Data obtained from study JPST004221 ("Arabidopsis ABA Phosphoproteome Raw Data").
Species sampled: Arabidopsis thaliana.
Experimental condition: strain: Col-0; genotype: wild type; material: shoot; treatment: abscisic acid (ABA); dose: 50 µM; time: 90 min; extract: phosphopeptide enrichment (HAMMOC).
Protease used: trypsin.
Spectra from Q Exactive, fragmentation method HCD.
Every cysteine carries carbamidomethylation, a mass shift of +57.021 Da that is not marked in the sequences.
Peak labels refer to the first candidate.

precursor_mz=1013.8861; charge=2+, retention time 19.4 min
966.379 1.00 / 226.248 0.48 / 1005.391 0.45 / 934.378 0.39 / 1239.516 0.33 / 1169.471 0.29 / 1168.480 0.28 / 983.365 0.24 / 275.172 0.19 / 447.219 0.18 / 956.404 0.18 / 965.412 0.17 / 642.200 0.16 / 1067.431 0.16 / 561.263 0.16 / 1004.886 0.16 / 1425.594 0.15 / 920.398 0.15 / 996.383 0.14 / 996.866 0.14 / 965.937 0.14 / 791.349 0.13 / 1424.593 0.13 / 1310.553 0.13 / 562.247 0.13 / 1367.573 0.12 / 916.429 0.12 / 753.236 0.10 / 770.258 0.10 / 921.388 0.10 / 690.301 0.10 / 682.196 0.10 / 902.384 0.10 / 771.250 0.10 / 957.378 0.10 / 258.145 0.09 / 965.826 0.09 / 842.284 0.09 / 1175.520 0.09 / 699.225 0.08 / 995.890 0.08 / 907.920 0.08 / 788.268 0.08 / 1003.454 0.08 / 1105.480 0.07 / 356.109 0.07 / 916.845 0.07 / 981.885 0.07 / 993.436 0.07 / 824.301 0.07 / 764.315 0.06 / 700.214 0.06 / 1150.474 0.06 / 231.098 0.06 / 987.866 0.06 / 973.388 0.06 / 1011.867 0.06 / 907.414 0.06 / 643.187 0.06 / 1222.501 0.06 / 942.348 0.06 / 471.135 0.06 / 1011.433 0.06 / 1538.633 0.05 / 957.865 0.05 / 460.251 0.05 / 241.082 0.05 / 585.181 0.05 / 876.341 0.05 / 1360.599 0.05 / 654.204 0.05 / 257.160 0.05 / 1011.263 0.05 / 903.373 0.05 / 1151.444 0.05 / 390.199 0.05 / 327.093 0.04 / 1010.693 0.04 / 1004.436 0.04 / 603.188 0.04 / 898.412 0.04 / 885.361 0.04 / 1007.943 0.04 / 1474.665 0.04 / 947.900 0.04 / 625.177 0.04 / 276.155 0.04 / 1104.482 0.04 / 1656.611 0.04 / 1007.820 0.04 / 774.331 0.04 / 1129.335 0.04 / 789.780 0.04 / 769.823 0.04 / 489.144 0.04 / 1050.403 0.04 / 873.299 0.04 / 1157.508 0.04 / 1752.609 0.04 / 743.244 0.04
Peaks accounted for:
a2: 231.098
b2-H2O: 241.082
y2-H2O: 257.160
y2-NH3: 258.145
y2: 275.172
b3-H2O: 356.109
y3: 390.199
y4: 447.219
b4-H2O: 471.135
b4: 489.144
y5: 561.263
b5-H2O: 585.181
b5: 603.188
b6-H2O: 642.200
b6-NH3: 643.187
y6: 690.301
b7-H2O: 699.225
y15++: 769.823
b8-H2O: 770.258
y7-NH3: 774.331
b8: 788.268
y7: 791.349
b9-NH3: 842.284
y17-NH3++: 876.341
y8-H2O: 902.384
y8-NH3: 903.373
y8: 920.398
b10-H2O: 942.348
precursor-H2O++: 1004.886
y9-NH3: 1050.403
y9: 1067.431
y10-CH4SO: 1104.482
y10-H2O: 1150.474
y10-NH3: 1151.444
y10: 1168.480
y11-CH4SO: 1175.520
y11: 1239.516
y12: 1310.553
y14-CH4SO: 1360.599
y13: 1367.573
y14: 1424.593
y14 iso1: 1425.594
y15: 1538.633
b17: 1752.609
Likeliest peptide: EEDDNGGAATM(+15.99)ETENGDQK (0.90)
PTMs: oxidation on M11
Molecular formula: C76H119N23O40S
Calculated monoisotopic mass: 2025.7705 Da
Mass error: -6.4 ppm
Backbone bonds with an ion: 14 of 18
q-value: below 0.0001
Precursor neutral mass: 2025.758 Da
Stretches of unproven order: E1-D4, Q18-K19